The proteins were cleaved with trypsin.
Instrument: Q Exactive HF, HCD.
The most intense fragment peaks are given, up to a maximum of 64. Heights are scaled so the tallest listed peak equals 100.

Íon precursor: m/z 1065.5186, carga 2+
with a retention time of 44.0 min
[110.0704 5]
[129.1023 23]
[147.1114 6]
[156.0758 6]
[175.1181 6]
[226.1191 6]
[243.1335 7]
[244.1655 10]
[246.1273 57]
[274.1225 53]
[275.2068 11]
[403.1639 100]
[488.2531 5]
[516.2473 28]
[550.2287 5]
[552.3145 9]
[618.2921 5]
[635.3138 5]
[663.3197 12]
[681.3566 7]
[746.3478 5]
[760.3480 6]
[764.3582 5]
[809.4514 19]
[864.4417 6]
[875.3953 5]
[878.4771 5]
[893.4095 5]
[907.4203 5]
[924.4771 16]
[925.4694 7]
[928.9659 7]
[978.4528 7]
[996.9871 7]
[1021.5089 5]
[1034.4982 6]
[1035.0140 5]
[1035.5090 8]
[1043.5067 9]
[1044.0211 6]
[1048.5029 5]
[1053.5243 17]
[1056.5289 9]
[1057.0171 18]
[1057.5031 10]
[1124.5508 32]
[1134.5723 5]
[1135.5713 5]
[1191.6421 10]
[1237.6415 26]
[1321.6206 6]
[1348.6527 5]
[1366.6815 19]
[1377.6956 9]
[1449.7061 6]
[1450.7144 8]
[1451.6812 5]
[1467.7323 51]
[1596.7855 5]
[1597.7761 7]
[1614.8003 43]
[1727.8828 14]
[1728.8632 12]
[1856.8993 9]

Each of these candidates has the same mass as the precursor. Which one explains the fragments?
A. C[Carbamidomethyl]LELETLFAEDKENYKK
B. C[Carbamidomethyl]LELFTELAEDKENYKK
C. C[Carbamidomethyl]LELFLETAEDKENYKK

(B)

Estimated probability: 0.99
Marked peaks: y1-H2O at 129.1023; y1 at 147.1114; int LE at 243.1335; a2 at 246.1273; b2 at 274.1225; y2 at 275.2068; b3 at 403.1639; a4 at 488.2531; b4 at 516.2473; y4 at 552.3145; b5 at 663.3197; y5 at 681.3566; b6-H2O at 746.3478; b6 at 764.3582; y6 at 809.4514; y14^2 at 864.4417; b7-H2O at 875.3953; b7 at 893.4095; y7 at 924.4771; y15^2 at 928.9659; y8-H2O at 1035.5090; y8 at 1053.5243; parent-H2O^2 at 1056.5289; parent-NH3^2 at 1057.0171; y9 at 1124.5508; y10 at 1237.6415; y11 at 1366.6815; b12 at 1449.7061; y12-NH3 at 1450.7144; y12 at 1467.7323; y13-H2O at 1596.7855; y13-NH3 at 1597.7761; y13 at 1614.8003; y14 at 1727.8828